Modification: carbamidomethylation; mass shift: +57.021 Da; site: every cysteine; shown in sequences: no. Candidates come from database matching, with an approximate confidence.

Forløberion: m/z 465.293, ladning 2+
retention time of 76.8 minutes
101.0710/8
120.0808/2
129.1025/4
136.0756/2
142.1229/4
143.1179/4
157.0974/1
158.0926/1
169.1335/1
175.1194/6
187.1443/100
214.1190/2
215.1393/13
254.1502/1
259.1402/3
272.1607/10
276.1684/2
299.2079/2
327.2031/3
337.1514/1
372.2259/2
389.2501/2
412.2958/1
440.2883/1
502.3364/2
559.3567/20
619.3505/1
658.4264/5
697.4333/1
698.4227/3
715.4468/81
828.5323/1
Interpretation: TIGVGLITR (firm, 99%)
Formula: C41H76N12O12; Cleavages seen: 8 of 8; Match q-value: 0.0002; Protein match: Fatty acid-binding protein, muscle (BmFABP1, Q2QEH2); Protein positions: 22-30; Observed mass: 928.571 Da; Residues whose order the peaks leave open: none
Peak labels:
101.0710/8 unknown
120.0808/2 unknown
129.1025/4 internal GV-CO
136.0756/2 unknown
142.1229/4 unknown
143.1179/4 unknown
157.0974/1 internal GV
158.0926/1 y1-NH3
169.1335/1 unknown
175.1194/6 y1
187.1443/100 a2
214.1190/2 internal GVG
215.1393/13 b2
254.1502/1 b3-H2O
259.1402/3 y2-NH3
272.1607/10 b3
276.1684/2 y2
299.2079/2 unknown
327.2031/3 internal IGVG
337.1514/1 unknown
372.2259/2 y3-NH3
389.2501/2 y3
412.2958/1 unknown
440.2883/1 unknown
502.3364/2 y4
559.3567/20 y5
619.3505/1 unknown
658.4264/5 y6
697.4333/1 y7-H2O
698.4227/3 y7-NH3
715.4468/81 y7
828.5323/1 y8

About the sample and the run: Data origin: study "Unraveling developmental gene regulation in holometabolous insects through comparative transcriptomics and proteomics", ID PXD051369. The biological source of the sample is Bombyx mori. Recorded for this sample: material: whole animal; time: egg, freshly laid (white); stage: egg. Cleavage enzyme: trypsin. Instrument: Orbitrap Exploris 480, HCD.